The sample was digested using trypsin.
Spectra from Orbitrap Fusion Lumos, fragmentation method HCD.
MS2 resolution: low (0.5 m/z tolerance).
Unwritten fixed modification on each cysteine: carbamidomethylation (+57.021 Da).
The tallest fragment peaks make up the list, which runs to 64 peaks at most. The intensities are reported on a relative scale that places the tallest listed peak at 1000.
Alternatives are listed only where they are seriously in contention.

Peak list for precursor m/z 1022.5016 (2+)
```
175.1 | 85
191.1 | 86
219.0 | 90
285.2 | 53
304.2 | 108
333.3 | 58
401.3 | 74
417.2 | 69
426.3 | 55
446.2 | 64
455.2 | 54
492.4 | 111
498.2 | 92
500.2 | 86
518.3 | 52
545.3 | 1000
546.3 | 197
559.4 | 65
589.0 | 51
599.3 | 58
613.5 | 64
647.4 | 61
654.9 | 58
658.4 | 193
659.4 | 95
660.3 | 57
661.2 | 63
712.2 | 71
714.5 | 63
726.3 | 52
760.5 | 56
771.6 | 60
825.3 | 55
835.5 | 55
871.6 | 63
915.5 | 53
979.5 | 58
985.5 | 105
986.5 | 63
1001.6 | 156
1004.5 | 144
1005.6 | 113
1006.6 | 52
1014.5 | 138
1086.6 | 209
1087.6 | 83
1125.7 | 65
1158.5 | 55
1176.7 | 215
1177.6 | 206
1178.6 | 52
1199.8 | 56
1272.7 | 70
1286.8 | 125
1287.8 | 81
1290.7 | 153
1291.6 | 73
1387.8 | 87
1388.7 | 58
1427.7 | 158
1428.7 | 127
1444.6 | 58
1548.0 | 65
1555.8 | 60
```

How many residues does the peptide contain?
18 residues.

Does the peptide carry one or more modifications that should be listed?
No.

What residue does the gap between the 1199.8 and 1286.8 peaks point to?
Measured gap 87.0 versus residue mass 87.0: a match to serine (S).

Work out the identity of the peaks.
a2 191.1 | b2 219.0 | y3 333.3 | y5 545.3 | y5 isotope 546.3 | y6 658.4 | y6 isotope 659.4 | y7 771.6 | y9 985.5 | y9 isotope 986.5 | y10 1086.6 | y10 isotope 1087.6 | y11 1199.8 | y12 1286.8 | y12 isotope 1287.8 | y13 1387.8 | y13 isotope 1388.7

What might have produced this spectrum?
AFYDCTSLTDVIIPDSVK
Assignment confidence: 0.99

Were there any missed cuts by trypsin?
Zero missed sites.

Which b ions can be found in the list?
b2.

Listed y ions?
y3, y5, y6, y7, y9, y10, y11, y12 and y13.

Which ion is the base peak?
The m/z 545.3 peak is y5, meaning the last 5 residues (PDSVK), charge 1+.